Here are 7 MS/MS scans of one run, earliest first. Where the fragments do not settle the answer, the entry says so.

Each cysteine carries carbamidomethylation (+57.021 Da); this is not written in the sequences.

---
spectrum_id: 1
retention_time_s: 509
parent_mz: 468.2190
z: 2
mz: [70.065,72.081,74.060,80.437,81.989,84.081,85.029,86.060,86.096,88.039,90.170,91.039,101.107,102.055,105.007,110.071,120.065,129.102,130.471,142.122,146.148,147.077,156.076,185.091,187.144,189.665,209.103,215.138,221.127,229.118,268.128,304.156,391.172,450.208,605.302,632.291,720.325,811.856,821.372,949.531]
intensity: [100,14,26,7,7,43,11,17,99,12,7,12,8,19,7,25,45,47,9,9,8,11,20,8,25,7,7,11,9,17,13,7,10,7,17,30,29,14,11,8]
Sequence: unassigned

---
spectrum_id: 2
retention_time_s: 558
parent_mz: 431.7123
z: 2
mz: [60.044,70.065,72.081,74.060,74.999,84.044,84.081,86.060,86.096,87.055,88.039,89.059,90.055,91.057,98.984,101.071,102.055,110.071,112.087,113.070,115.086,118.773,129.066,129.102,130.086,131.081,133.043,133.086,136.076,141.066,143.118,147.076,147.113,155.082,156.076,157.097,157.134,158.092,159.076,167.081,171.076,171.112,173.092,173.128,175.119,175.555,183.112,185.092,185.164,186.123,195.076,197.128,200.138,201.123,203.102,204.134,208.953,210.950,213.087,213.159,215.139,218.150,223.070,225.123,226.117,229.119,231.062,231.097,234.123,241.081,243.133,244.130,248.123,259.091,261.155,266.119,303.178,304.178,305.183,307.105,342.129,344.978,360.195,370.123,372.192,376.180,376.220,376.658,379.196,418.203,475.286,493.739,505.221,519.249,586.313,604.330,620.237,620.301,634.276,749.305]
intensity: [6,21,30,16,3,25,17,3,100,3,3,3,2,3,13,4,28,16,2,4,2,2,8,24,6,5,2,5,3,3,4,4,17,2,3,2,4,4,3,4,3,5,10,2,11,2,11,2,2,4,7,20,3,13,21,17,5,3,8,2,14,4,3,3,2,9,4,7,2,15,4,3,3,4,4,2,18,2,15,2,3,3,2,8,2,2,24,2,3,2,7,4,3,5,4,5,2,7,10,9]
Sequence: EEEVATGK (0.95)
Bonds covered: 6 of 7
Interpreted peaks: 72.081 (Imm-V), 74.060 (Imm-T), 84.044 (Imm-E-H2O), 84.081 (Imm-K-NH3), 102.055 (a1), 129.102 (y1-H2O), 130.086 (y1-NH3), 147.113 (y1), 186.123 (y2-H2O), 204.134 (y2), 231.097 (a2), 241.081 (b2-H2O), 259.091 (b2), 305.183 (y3), 370.123 (b3-H2O), 376.220 (y4), 475.286 (y5), 586.313 (y6-H2O), 604.330 (y6)

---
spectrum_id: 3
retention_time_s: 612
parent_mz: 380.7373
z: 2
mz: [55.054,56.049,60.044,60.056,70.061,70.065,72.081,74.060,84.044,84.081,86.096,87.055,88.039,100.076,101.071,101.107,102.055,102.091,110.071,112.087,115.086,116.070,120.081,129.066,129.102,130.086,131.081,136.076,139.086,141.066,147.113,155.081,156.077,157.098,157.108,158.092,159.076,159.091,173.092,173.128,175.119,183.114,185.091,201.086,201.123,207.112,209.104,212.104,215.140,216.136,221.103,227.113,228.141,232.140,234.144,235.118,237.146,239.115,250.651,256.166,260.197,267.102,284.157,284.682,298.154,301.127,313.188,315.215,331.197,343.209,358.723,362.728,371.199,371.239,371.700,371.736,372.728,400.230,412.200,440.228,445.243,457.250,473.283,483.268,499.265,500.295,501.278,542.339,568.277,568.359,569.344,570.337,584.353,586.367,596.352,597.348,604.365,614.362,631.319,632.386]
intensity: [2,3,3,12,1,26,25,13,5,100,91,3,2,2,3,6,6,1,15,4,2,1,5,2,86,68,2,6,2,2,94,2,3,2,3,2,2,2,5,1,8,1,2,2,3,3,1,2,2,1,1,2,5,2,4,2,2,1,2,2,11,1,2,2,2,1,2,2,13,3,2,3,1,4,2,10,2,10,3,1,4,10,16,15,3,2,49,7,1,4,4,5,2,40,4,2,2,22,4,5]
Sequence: RSVGTLK (0.60)
Interpreted peaks: 60.044 (Imm-S), 72.081 (Imm-V), 74.060 (Imm-T), 84.081 (Imm-K-NH3), 86.096 (Imm-L/I), 101.107 (Imm-K), 112.087 (Imm-R-NH3), 129.102 (y1-H2O), 130.086 (y1-NH3), 131.081 (int(GT-CO)), 141.066 (int(GT-H2O)), 147.113 (y1), 157.098 (int(VG)), 159.076 (int(GT)), 201.123 (y4-NH3++), 215.140 (int(TL)), 227.113 (b2-NH3), 260.197 (y2), 315.215 (a3), 343.209 (b3), 371.736 (prec-H2O++), 400.230 (b4), 473.283 (a5), 483.268 (b5-H2O), 501.278 (b5), 586.367 (a6), 596.352 (b6-H2O), 604.365 (y6), 614.362 (b6)

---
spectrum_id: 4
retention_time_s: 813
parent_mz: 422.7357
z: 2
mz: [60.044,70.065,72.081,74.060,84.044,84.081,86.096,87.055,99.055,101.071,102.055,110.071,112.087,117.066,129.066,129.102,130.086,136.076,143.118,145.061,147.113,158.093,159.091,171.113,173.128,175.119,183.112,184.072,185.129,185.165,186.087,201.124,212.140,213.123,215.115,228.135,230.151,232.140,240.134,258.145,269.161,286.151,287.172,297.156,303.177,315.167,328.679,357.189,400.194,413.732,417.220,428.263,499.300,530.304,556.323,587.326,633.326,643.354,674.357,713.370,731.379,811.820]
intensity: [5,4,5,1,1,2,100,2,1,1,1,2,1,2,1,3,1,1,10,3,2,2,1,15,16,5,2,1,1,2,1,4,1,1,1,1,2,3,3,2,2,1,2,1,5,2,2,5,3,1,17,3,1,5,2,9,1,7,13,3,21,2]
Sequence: ISNLNQR (0.80) / LGGSLQNR (0.10)
Another sequence also explains some of the peaks.
Interpreted peaks under the best match: 60.044 (Imm-S), 84.044 (Imm-Q-NH3), 86.096 (Imm-L/I), 87.055 (Imm-N), 101.071 (Imm-Q), 112.087 (Imm-R-NH3), 158.093 (y1-NH3), 173.128 (a2), 175.119 (y1), 183.112 (b2-H2O), 201.124 (b2), 228.135 (int(NL)), 286.151 (y2-NH3), 287.172 (a3), 297.156 (b3-H2O), 303.177 (y2), 315.167 (b3), 357.189 (y6-H2O++), 400.194 (y3-NH3), 413.732 (prec-H2O++), 417.220 (y3), 530.304 (y4), 713.370 (y6-H2O), 731.379 (y6)

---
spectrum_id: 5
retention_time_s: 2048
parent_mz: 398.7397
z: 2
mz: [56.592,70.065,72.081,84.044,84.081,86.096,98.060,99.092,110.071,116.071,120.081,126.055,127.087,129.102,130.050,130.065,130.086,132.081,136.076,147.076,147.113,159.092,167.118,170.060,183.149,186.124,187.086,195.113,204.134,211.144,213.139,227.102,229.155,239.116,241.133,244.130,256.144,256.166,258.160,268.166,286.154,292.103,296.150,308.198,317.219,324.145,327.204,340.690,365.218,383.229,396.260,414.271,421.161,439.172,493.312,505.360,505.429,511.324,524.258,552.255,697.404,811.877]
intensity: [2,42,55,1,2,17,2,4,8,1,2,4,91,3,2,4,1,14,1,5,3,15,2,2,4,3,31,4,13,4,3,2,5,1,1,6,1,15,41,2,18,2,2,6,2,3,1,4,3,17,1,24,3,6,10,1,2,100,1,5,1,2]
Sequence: VWPPIGK (0.95)
Bonds covered: 6 of 6
Interpreted peaks: 70.065 (Imm-P), 72.081 (Imm-V), 84.081 (Imm-K-NH3), 86.096 (Imm-L/I), 129.102 (y1-H2O), 130.086 (y1-NH3), 147.113 (y1), 159.092 (Imm-W), 167.118 (int(PP-CO)), 183.149 (int(PI-CO)), 186.124 (y2-H2O), 195.113 (int(PP)), 204.134 (y2), 211.144 (int(PI)), 256.166 (y5++), 258.160 (a2), 268.166 (int(PIG)), 286.154 (b2), 308.198 (int(PPI)), 317.219 (y3), 340.690 (y6-NH3++), 365.218 (int(PPIG)), 396.260 (y4-H2O), 414.271 (y4), 511.324 (y5), 697.404 (y6)

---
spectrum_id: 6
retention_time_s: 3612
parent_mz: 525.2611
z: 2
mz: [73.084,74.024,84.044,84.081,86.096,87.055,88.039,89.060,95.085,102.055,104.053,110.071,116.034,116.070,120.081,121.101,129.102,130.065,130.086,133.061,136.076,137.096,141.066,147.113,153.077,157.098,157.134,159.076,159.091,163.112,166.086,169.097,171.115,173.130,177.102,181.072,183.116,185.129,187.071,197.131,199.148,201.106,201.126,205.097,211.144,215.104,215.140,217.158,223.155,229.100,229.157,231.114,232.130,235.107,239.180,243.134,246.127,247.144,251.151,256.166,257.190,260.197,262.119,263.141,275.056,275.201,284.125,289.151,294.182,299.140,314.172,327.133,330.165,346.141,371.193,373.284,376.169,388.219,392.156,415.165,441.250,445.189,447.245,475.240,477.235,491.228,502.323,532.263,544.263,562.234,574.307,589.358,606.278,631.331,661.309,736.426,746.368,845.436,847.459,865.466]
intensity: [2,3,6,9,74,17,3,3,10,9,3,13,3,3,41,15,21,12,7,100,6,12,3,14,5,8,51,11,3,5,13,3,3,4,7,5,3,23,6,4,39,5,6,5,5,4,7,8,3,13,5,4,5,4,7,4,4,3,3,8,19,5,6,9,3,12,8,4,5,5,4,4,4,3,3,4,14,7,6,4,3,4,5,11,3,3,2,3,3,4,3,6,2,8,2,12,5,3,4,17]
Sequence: unidentified

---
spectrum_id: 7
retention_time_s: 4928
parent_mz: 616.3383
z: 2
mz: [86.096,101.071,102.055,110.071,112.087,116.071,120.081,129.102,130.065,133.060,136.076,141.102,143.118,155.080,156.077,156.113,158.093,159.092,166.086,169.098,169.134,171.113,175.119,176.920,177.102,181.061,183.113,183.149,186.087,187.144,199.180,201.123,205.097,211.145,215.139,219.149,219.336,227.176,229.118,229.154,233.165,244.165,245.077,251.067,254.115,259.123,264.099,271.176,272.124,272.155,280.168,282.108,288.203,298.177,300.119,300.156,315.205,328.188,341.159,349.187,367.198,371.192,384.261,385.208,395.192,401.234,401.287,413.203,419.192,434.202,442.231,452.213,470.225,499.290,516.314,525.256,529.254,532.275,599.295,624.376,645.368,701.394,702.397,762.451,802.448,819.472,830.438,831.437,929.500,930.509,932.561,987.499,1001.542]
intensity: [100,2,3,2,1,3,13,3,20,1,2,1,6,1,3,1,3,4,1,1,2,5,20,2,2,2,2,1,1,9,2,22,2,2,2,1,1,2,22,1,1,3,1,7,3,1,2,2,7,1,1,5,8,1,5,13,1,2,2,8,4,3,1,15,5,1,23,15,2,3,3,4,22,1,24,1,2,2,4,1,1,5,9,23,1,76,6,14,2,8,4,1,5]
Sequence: TISVEIWDIR (0.70)
Interpreted peaks: 86.096 (Imm-L/I), 102.055 (Imm-E), 112.087 (Imm-R-NH3), 158.093 (y1-NH3), 159.092 (Imm-W), 175.119 (y1), 187.144 (a2), 215.139 (b2), 271.176 (y2-NH3), 288.203 (y2), 401.234 (b4), 702.397 (y5), 831.437 (y6), 930.509 (y7)
Probably mixed in: DLAVEGNEIIR (2+), giving 229.118 (b2), 300.156 (b3), 401.287 (y3), 701.394 (y6), 830.438 (y7), 929.500 (y8)

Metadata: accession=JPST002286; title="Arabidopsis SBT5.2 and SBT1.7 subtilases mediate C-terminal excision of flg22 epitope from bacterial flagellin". Sample conditions: organism: Arabidopsis thaliana; strain: Columbia; material: leaf apoplastic fluid; genotype: wild type; extract: Lys-C/trypsin digest. Digested with trypsin. Acquisition details: instrument Q Exactive, fragmentation HCD.